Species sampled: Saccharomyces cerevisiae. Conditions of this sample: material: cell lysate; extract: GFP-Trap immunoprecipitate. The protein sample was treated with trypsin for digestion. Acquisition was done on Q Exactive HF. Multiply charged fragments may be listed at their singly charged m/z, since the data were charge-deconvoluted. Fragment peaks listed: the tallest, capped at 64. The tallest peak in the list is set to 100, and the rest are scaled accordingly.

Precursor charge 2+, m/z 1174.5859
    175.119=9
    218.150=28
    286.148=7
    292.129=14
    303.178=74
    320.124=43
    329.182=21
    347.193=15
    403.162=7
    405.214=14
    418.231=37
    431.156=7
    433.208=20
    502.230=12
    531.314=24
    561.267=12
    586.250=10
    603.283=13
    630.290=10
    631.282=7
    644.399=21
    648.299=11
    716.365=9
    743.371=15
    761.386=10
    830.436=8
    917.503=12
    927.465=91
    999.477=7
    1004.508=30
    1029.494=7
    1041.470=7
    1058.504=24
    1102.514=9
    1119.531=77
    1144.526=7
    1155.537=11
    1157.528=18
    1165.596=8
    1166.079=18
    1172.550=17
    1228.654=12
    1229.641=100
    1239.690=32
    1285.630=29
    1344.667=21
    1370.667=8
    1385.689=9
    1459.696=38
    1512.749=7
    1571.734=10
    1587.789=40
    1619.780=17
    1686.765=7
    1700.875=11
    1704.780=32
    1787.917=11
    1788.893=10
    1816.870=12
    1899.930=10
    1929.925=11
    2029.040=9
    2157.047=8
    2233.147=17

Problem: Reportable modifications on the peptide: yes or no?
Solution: Yes, it is modified: deamidation on N1 and deamidation on N16.

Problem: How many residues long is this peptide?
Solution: It has 22 residues.

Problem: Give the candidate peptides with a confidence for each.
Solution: N[Deamidated]GFIQSLKDDPSQSAN[Deamidated]LLAEAK [0.98]

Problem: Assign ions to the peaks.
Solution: 218.150 [y(2)]; 292.129 [a(3)]; 320.124 [b(3)]; 329.182 [y(3)-H2O]; 347.193 [y(3)]; 405.214 [a(4)]; 418.231 [y(4)]; 433.208 [b(4)]; 531.314 [y(5)]; 561.267 [b(5)]; 586.250 [int PSQSAN[Deamidated]]; 630.290 [b(6)-H2O]; 644.399 [y(6)]; 648.299 [b(6)]; 743.371 [b(7)-H2O]; 761.386 [b(7)]; 917.503 [y(9)]; 1004.508 [b(9)]; 1102.514 [b(10)-NH3]; 1119.531 [b(10)]; 1166.079 [p-NH3²⁺]; 1229.641 [y(12)]; 1344.667 [y(13)]; 1459.696 [y(14)]; 1571.734 [b(15)-H2O]; 1587.789 [y(15)]; 1686.765 [b(16)-H2O]; 1700.875 [y(16)]; 1704.780 [b(16)]; 1787.917 [y(17)]; 2029.040 [y(19)]; 2233.147 [y(21)]

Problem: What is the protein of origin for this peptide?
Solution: Immunoglobulin G-binding protein A (spa, P38507, Staphylococcus aureus), residues 181 to 202.

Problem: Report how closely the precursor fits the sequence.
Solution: Using the theoretical m/z of 1174.5844, one obtains an error of +1.2 ppm.

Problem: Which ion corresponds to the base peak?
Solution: At m/z 1229.641 the ion is y(12), which denotes the last 12 residues (PSQSANLLAEAK), charge 1+.